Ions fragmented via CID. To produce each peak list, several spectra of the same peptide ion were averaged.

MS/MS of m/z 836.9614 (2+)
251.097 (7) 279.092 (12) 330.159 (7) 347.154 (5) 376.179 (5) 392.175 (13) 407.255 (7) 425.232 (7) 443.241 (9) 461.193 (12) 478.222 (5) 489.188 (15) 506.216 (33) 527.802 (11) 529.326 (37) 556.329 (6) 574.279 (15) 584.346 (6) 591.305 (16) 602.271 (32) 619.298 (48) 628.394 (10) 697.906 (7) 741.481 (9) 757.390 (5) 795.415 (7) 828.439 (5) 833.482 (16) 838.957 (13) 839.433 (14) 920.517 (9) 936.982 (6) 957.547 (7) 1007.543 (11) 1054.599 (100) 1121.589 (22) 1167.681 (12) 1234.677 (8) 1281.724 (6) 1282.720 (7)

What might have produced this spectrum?
N(deam)YLNLPSEIVPATLK
Reliability: 99%

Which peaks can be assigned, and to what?
1054.599 is y10, 619.298 is b5, 529.326 is y5, 506.216 is b4, 602.271 is b5-NH3, 591.305 is a5, 489.188 is b4-NH3, 392.175 is b3, 1167.681 is y11, 279.092 is b2, 527.802 is y10++, 628.394 is y6, 741.481 is y7, 251.097 is a2, 1282.720 is y12 isotope, 957.547 is y9, 697.906 is y13++, 330.159 is internal SEI, 1281.724 is y12, 584.346 is y11++, 828.439 is precursor-NH3++, 478.222 is a4

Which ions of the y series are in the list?
y5, y6, y7, y9, y10, y11, y12 and y13.